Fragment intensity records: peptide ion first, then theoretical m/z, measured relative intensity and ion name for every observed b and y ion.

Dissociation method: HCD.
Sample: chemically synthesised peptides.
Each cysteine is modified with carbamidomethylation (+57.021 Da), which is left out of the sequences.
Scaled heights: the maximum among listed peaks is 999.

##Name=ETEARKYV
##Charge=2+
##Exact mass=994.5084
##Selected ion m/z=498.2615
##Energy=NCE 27
MZ	INTENSITY	Ion
118.0863	160	y1
231.0975	130	b2
281.1496	280	y2
383.2163	140	y6^2
433.7402	579	y7^2
439.7220	999	b7^2
636.3828	280	y5
715.3734	240	b6
765.4254	589	y6
$$$$

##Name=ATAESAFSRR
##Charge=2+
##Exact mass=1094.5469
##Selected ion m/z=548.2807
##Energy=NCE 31
MZ	INTENSITY	Ion
173.0921	420	b2
175.1190	649	y1
244.1292	40	b3
318.6824	70	y5^2
362.1985	999	y6^2
373.1718	110	b4
418.2521	40	y3
426.7198	170	y7^2
460.2038	80	b5
462.2383	410	y8^2
512.7621	420	y9^2
565.3205	140	y4
636.3576	170	y5
678.3093	70	b7
723.3896	250	y6
852.4323	140	y7
921.4424	330	b9
923.4694	160	y8
$$$$

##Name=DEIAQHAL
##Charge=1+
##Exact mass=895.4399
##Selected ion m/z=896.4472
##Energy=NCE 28
MZ	INTENSITY	Ion
245.0768	180	b2
340.1979	969	y3
358.1609	310	b3
429.1980	180	b4
468.2565	180	y4
539.2936	180	y5
557.2566	160	b5
652.3777	130	y6
694.3155	999	b6
765.3526	899	b7
$$$$

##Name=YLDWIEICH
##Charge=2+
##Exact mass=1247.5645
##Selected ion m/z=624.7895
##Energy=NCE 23
MZ	INTENSITY	Ion
156.0768	40	y1
277.1547	380	b2
316.1074	90	y2
392.1816	280	b3
429.1915	120	y3
486.7158	20	y7^2
543.2579	40	y8^2
558.2341	340	y4
578.2609	160	b4
671.3181	380	y5
691.3450	100	b5
820.3876	40	b6
857.3975	270	y6
933.4716	20	b7
972.4244	999	y7
1085.5084	80	y8
$$$$

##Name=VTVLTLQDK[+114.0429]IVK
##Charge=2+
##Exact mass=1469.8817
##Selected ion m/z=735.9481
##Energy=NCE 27
MZ	INTENSITY	Ion
147.1128	170	y1
201.1234	210	b2
246.1812	110	y2
300.1918	150	b3
359.2653	50	y3
413.2758	90	b4
514.3235	60	b5
529.8138	70	y8^2
586.3559	130	y9^2
601.4032	80	y4
635.8901	160	y10^2
686.4139	110	y11^2
716.4301	190	y5
844.4887	450	y6
870.4931	40	b8
957.5728	480	y7
1058.6205	999	y8
1171.7045	519	y9
1270.7729	150	y10
1324.7834	50	b11
$$$$